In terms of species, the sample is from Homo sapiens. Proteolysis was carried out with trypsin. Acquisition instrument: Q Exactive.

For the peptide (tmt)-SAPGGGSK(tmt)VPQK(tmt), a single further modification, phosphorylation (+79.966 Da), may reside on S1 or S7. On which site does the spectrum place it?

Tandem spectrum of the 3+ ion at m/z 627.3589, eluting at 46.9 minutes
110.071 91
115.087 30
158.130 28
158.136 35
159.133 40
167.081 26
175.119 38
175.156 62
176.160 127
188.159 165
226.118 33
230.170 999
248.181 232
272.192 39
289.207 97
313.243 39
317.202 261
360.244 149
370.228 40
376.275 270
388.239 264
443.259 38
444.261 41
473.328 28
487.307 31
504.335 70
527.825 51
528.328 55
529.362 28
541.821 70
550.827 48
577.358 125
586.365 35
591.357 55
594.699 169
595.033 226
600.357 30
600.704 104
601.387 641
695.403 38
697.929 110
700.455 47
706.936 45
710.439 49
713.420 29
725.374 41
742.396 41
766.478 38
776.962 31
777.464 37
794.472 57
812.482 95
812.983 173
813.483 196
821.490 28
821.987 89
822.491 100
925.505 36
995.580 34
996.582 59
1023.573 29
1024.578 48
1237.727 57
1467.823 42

The modification resides on S7; written in full, (tmt)-SAPGGGS(ph)K(tmt)VPQK(tmt). When tested against b1 at 317.202 and b2 at 388.239, the placement at S7 holds and the placement at S1 does not.

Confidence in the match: 0.99
Peak labels: internal APG 226.118, intact tag 230.170, a1 289.207, b1 317.202, a2 360.244, b2-H2O 370.228, y1 376.275, b2 388.239, y2-NH3 487.307, y2 504.335, y5 2+ 529.362, b8-H3PO4 2+ 541.821, b9-H3PO4 2+ 591.357, p-H3PO4 3+ 594.699, p-H3PO4 3+ isotope 595.033, y3 601.387, y10-H3PO4 2+ 697.929, y4 700.455, b7-H3PO4 725.374